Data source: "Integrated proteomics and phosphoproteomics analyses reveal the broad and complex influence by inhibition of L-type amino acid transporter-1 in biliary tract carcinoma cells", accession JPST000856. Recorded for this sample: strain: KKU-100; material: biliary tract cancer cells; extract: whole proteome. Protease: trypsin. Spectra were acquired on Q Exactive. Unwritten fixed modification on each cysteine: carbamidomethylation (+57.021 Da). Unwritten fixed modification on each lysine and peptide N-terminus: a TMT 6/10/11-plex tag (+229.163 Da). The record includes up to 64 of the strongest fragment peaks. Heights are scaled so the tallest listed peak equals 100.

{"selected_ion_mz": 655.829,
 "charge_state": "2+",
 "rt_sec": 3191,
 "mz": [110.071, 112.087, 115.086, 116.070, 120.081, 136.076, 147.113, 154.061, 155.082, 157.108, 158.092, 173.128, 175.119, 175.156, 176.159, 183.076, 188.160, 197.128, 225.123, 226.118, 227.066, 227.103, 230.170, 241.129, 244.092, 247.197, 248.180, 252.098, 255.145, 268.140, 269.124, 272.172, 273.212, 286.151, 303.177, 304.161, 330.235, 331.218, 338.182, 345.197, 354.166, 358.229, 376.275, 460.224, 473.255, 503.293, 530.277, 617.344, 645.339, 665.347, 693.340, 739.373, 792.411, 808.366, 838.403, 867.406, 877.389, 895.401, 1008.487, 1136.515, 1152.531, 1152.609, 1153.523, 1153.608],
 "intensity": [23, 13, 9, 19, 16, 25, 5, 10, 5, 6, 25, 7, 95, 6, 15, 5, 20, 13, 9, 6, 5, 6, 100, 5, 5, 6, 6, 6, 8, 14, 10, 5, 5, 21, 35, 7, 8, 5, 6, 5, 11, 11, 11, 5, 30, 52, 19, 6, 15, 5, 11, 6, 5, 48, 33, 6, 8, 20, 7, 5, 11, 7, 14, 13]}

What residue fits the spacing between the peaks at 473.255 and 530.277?
The gap comes to 57.022. The residue that fits is glycine (G), residue mass 57.021.

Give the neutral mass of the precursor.
Subtract 1.00728 from the m/z and multiply the result by 2: 1309.643 Da.

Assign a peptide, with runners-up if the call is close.
1. QDGYDSLQR (99%)

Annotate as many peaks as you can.
175.12 y1, 303.18 y2, 503.29 y4, 838.40 y7, 358.23 b1, 473.26 b2, 530.28 b3, 693.34 b4, 808.37 b5, 895.40 b6, 1008.49 b7, 157.11 y1-18, 158.09 y1-17, 286.15 y2-17, 877.39 b6-18, 330.24 a1, 665.35 a4, 867.41 a6, 112.09 immonium R-17, 136.08 immonium Y, 230.17 cleaved tag